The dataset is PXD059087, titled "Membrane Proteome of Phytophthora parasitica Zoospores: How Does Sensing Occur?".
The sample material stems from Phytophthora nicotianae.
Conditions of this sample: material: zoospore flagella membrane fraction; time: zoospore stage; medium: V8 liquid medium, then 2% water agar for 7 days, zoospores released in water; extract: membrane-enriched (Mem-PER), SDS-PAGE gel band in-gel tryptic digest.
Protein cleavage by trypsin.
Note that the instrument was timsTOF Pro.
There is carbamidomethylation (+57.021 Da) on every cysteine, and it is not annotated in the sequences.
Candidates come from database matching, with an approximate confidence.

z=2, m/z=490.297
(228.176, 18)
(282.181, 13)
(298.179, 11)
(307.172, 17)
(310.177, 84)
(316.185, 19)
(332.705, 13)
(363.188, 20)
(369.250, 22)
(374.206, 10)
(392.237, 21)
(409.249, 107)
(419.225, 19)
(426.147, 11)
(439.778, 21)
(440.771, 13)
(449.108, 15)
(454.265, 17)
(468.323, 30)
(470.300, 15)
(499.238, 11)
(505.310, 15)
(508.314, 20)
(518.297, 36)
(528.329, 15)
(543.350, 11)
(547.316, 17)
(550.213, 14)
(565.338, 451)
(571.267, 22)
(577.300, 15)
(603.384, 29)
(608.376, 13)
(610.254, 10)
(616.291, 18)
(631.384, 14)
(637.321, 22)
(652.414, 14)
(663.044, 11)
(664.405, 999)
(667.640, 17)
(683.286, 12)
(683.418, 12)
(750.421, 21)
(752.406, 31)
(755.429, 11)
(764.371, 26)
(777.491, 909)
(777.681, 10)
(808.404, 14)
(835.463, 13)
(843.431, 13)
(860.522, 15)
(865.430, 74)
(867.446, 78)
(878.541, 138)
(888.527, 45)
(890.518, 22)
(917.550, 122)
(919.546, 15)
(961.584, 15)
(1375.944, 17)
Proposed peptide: TTIVGVVYK
Confidence in the match: near certain, 99%
Other possibilities: -
Monoisotopic mass: 978.5750 Da; Share of listed intensity explained: 73%; Backbone bonds with an ion: 7 of 8; Precursor neutral mass: 978.579 Da; Termini: one end was not made by the enzyme
Peak annotations: y2+ at 310.177; y3+ at 409.249; y4+ at 508.314; y5+ at 565.338; y6+ at 664.405; y6++ at 332.705; y7+ at 777.491; y8+ at 878.541; y8++ at 439.778; b3+ at 316.185; y8-H2O+ at 860.522; b3-H2O+ at 298.179; b5-H2O+ at 454.265; b7-H2O+ at 652.414; int IVGV at 369.250